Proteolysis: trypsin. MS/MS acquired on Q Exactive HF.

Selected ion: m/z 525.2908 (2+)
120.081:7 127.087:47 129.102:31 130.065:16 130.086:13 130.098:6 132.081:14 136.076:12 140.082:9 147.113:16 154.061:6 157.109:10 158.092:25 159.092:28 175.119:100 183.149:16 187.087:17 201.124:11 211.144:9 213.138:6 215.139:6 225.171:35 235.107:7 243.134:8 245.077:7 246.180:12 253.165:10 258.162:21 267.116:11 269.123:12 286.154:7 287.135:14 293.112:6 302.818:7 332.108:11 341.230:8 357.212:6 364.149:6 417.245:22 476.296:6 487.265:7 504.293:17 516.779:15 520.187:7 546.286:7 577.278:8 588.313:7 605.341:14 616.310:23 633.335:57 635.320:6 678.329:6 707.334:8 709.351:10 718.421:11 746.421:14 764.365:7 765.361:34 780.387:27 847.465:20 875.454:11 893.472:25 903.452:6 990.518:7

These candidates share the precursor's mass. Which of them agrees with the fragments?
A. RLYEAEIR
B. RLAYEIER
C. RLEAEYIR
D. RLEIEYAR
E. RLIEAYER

Answer: B

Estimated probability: 99%
Assignments: 136.076 = imm(Y), 157.109 = y1-H2O, 158.092 = y1-NH3, 175.119 = y1, 215.139 = int. EI-CO, 235.107 = int. AY, 243.134 = int. EI, 253.165 = b2-NH3, 286.154 = y2-H2O, 287.135 = y2-NH3, 293.112 = int. YE, 341.230 = b3, 364.149 = int. AYE, 417.245 = y3, 476.296 = a4, 487.265 = b4-NH3, 504.293 = b4, 516.779 = precursor-NH3++, 546.286 = y4, 605.341 = a5, 616.310 = b5-NH3, 633.335 = b5, 709.351 = y5, 718.421 = a6, 746.421 = b6, 780.387 = y6, 847.465 = a7, 875.454 = b7, 893.472 = y7